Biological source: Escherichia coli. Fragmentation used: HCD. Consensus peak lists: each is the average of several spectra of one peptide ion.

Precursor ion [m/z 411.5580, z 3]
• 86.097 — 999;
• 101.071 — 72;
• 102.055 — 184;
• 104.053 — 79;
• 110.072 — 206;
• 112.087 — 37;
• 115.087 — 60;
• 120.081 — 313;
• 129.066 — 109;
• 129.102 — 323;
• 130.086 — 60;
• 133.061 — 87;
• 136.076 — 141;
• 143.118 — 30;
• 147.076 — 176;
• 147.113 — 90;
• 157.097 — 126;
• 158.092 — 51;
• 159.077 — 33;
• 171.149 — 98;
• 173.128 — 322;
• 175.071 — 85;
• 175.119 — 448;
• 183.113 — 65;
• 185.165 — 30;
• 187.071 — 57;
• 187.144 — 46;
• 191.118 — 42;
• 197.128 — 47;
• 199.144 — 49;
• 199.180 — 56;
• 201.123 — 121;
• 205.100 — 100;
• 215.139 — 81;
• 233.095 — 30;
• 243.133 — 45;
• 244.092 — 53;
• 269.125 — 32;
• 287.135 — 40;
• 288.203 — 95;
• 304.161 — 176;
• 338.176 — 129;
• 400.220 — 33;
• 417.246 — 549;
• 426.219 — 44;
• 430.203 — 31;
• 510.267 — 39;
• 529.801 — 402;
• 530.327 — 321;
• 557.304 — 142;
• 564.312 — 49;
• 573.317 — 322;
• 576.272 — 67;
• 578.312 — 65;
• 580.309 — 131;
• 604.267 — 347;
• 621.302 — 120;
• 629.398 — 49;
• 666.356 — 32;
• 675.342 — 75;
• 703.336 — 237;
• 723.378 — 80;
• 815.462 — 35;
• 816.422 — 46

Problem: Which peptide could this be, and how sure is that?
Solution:
- SSSRGEVLLER | very high

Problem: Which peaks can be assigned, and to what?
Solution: 86.097 [imm. L/I] | 102.055 [imm. E] | 112.087 [imm. R-NH3] | 147.076 [a2] | 158.092 [y1-NH3] | 159.077 [int(GE-CO)] | 175.071 [b2] | 175.119 [y1] | 187.071 [int(GE)] | 215.139 [int(LE-CO)] | 243.133 [int(LE)] | 244.092 [b3-H2O] | 287.135 [y2-NH3] | 304.161 [y2] | 400.220 [y3-NH3] | 417.246 [y3] | 430.203 [int(SRGE)] | 529.801 [y9++] | 530.327 [y4] | 564.312 [y10-H2O++] | 573.317 [y10++] | 576.272 [a6] | 604.267 [b6] | 629.398 [y5] | 675.342 [a7] | 703.336 [b7] | 815.462 [y7] | 816.422 [b8]

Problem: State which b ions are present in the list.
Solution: b2, b6, b7 and b8.

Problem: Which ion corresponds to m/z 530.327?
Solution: The m/z 530.327 peak is y4, meaning the last 4 residues (LLER), charge 1+.

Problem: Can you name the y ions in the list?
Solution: y1, y2, y3, y4, y5, y7, y9 and y10.

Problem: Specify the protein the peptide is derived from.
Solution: Amino-acid acetyltransferase (argA, P0A6C5), residues 374 to 384.